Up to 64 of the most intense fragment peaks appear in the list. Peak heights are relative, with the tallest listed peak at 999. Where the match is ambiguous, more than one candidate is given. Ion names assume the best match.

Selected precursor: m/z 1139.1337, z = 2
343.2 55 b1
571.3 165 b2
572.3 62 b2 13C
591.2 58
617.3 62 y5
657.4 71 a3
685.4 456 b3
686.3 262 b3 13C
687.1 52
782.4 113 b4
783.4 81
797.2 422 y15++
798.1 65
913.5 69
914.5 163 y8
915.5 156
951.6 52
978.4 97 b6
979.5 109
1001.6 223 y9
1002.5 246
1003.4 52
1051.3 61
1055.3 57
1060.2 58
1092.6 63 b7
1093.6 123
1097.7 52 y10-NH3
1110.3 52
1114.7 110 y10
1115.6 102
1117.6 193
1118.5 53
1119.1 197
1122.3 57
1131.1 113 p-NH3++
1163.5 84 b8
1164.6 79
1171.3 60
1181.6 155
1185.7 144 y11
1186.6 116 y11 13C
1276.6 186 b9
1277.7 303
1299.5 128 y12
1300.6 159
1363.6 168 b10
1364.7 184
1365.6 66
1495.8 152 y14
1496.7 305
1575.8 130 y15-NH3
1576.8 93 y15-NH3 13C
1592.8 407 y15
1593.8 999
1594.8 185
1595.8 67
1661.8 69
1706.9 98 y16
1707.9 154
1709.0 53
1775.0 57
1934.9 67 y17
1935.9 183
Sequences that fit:
1. (tmt)-LC(nem)NPPVNAISPTVITEVR [99%]
Modified residues: a TMT 6/10/11-plex tag on the N-terminus and N-ethylmaleimide on C2
Molecular formula: C98[13C]4H170N25[15N]O30S
Mass error: +5.6 ppm
Bonds covered: 10 of 17
From protein: Peroxisomal bifunctional enzyme (Ehhadh, Q9DBM2)
Species: Mus musculus

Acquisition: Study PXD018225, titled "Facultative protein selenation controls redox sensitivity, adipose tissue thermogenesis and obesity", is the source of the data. The biological material was derived from Mus musculus. Digestion protease: trypsin. Data were collected with CID fragmentation on LTQ Orbitrap Velos. Fragment masses are of low resolution, good to about 0.5 m/z.